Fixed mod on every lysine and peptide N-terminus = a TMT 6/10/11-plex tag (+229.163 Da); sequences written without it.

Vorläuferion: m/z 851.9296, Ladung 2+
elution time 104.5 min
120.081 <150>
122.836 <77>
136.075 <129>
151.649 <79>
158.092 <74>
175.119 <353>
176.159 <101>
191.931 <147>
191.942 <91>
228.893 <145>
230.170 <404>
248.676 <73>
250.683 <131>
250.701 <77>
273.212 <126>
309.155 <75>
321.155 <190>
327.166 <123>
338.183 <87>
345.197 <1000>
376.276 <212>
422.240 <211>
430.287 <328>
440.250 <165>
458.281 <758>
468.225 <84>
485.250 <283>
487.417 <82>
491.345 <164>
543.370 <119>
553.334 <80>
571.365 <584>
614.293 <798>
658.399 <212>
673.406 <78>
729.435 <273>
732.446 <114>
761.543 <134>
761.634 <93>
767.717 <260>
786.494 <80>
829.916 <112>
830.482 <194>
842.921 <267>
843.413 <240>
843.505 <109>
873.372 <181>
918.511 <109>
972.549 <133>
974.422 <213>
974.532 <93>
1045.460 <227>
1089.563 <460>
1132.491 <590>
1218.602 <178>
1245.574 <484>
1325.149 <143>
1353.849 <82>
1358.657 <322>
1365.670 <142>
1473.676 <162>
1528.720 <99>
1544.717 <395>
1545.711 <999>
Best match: DIISATGSDEFYR (99%)
Modifications: only the fixed ones | Formula: C72[13C]4H116N17[15N]O26 | Calculated monoisotopic mass: 1701.8413 Da | Protein: Peptidyl-tRNA hydrolase (pth, A0A5R9D649) | Residues: 116-128 | Species: Lacticaseibacillus rhamnosus | Residues the ladder does not order: G7-S8
Peak annotations:
120.081 <150> = imm(F)
122.836 <77> = ?
136.075 <129> = imm(Y)
151.649 <79> = ?
158.092 <74> = y1-NH3
175.119 <353> = y1
176.159 <101> = ?
191.931 <147> = ?
191.942 <91> = ?
228.893 <145> = ?
230.170 <404> = cleaved tag
248.676 <73> = ?
250.683 <131> = ?
250.701 <77> = ?
273.212 <126> = ?
309.155 <75> = ?
321.155 <190> = y2-NH3
327.166 <123> = ?
338.183 <87> = y2
345.197 <1000> = b1
376.276 <212> = ?
422.240 <211> = ?
430.287 <328> = a2
440.250 <165> = ?
458.281 <758> = b2
468.225 <84> = y3-NH3
485.250 <283> = y3
487.417 <82> = ?
491.345 <164> = ?
543.370 <119> = a3
553.334 <80> = ?
571.365 <584> = b3
614.293 <798> = y4
658.399 <212> = b4
673.406 <78> = ?
729.435 <273> = b5
732.446 <114> = ?
761.543 <134> = ?
761.634 <93> = ?
767.717 <260> = ?
786.494 <80> = ?
829.916 <112> = ?
830.482 <194> = b6
842.921 <267> = precursor-H2O 2+
843.413 <240> = precursor-NH3 2+
843.505 <109> = ?
873.372 <181> = y7
918.511 <109> = ?
972.549 <133> = ?
974.422 <213> = y8
974.532 <93> = b8
1045.460 <227> = y9
1089.563 <460> = b9
1132.491 <590> = y10
1218.602 <178> = b10
1245.574 <484> = y11
1325.149 <143> = ?
1353.849 <82> = ?
1358.657 <322> = y12
1365.670 <142> = b11
1473.676 <162> = ?
1528.720 <99> = ?
1544.717 <395> = ?
1545.711 <999> = ?

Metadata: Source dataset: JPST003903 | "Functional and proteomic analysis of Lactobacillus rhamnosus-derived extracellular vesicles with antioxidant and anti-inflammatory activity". Material from Lacticaseibacillus rhamnosus was analysed. Sample details: strain: BS-Pro-8 (KCTC 15876BP); material: bacterial vesicles (extracellular vesicles and cell-derived vesicles, pooled); method: TMT 6-plex, nano-LC C18, Orbitrap Exploris 480; tmt channels: extracellular vesicles and cell-derived vesicles. Enzymatic digestion was performed using trypsin. Tandem mass spectra were obtained by HCD.